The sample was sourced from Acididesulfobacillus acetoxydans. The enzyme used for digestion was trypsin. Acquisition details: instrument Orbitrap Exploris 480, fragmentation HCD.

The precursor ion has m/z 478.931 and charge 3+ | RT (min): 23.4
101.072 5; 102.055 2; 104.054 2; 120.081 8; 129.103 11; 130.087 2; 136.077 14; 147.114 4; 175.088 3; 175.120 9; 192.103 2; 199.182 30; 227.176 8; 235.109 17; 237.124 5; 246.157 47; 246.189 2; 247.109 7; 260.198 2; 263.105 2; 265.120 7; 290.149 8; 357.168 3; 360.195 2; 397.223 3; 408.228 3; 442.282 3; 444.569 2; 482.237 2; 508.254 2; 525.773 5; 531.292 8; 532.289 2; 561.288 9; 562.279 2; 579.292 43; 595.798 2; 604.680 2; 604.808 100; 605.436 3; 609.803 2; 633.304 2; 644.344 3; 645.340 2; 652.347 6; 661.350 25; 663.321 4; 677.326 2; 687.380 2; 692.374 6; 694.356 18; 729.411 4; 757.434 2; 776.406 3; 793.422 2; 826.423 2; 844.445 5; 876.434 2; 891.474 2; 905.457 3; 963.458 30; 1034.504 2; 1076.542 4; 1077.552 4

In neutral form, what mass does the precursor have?
1433.771 Da, obtained as 3 × (m/z − 1.00728).

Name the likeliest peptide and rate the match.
{"LLSAQELYRDAR": 0.99}

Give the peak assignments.
175.120 y1, 246.157 y2, 397.223 y6 2+, 525.773 y8 2+, 561.288 y9 2+, 604.808 y10 2+, 661.350 y11 2+, 227.176 b2, 663.321 y5-NH3, 776.406 y6-NH3, 905.457 y7-NH3, 595.798 y10-H2O 2+, 652.347 y11-H2O 2+, 199.182 a2, 101.072 imm. Q, 102.055 imm. E, 136.077 imm. Y

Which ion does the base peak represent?
The signal at m/z 604.808 is annotated y10 2+: the last 10 residues (SAQELYRDAR), charge 2+.

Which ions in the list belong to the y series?
y1, y2, y6, y8, y9, y10 and y11.